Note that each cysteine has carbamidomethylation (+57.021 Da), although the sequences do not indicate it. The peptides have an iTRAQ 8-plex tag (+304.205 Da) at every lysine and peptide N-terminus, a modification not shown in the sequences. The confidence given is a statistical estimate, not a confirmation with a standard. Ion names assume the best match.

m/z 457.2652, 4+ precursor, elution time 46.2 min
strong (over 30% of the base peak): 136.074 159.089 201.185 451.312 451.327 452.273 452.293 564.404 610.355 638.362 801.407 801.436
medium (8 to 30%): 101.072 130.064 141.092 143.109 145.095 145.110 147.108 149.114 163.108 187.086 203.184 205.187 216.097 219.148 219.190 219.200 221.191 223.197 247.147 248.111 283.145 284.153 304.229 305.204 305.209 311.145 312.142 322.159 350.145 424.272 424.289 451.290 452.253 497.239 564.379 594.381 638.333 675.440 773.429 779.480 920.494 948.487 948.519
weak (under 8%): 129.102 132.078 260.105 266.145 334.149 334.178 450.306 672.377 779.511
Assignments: 101.072 immonium Q; 136.074 immonium Y; 159.089 immonium W; 216.097 int SQ; 305.209 tag ion; 424.289 a1+; 451.312 y1+; 452.273 b1+; 497.239 int YFVS; 564.404 y2+; 610.355 a2+; 638.362 b2+; 675.440 y3-NH3+; 773.429 a3+; 779.480 y4+; 801.436 b3+; 920.494 a4+; 948.487 b4+
Possible identities: {"FWYFVSQLK": 0.99}
Modifications: only the fixed ones; Formula: C77[13C]14H132N18[15N]2O19; Precursor mass error: -3.9 ppm; Cleavages seen: 7 of 8; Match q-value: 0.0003; Organism: Felis catus; Measured neutral mass: 1825.032 Da

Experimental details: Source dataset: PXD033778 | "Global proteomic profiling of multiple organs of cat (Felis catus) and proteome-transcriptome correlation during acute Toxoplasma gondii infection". The biological source of the sample is Felis catus. The peptides result from digestion with trypsin. Mass spectrometer: TripleTOF 5600.